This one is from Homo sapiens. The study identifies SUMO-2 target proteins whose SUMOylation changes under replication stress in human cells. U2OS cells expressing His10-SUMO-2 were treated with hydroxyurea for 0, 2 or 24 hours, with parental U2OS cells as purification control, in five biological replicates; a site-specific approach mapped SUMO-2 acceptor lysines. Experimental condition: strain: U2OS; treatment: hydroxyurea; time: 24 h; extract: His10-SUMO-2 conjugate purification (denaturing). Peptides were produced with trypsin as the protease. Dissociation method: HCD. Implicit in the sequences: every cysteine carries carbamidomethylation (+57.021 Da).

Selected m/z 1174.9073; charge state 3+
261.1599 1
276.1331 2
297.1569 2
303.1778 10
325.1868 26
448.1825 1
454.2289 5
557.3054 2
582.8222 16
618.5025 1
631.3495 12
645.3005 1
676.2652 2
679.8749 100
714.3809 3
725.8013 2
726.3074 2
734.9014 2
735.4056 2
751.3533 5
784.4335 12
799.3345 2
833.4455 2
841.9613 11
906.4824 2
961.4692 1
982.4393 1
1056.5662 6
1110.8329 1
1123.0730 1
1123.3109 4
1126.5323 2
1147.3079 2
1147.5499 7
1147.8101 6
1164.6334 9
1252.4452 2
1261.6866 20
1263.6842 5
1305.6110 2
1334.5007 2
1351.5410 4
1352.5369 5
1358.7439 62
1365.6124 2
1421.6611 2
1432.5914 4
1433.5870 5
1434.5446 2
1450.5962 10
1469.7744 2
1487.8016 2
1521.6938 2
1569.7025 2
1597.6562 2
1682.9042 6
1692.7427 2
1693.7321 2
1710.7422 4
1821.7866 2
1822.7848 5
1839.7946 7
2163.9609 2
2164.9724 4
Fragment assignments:
- 303.1778: y2
- 784.4335: y7
- 1164.6334: y11
- 582.8222: y11^2
- 1261.6866: y12
- 631.3495: y12^2
- 1358.7439: y13
- 679.8749: y13^2
- 1682.9042: y16
- 841.9613: y16^2
- 906.4824: y17^2
- 276.1331: b2
- 1252.4452: b11
- 1351.5410: b12
- 1450.5962: b13
- 1597.6562: b14
- 1710.7422: b15
- 1839.7946: b16
- 2163.9609: b19
- 1469.7744: y14-NH3
- 734.9014: y14-H2O^2
- 833.4455: y16-NH3^2
- 645.3005: b6-H2O
- 1334.5007: b12-NH3
- 1432.5914: b13-H2O
- 1433.5870: b13-NH3
- 1692.7427: b15-H2O
- 1693.7321: b15-NH3
- 1821.7866: b16-H2O
- 1822.7848: b16-NH3
- 261.1599: int(FI)
- 325.1868: int(PVQ)
- 454.2289: int(EPVQ)
- 735.4056: y14-H2O^2 isotope
- 1352.5369: b12 isotope
- 2164.9724: b19 isotope
Candidate: FQNSSVEDDDDVVFIEPVQPPPPSVPVVADQR as its M+1 isotope [0.90]
Modifications: none
Elemental formula: C156H237N39O54
Theoretical neutral mass: 3520.6998 Da
Explained intensity: 84%
Bond coverage: 12 of 31
Protein: Zinc finger MYM-type protein 2 (ZMYM2, Q9UBW7)
Organism: Homo sapiens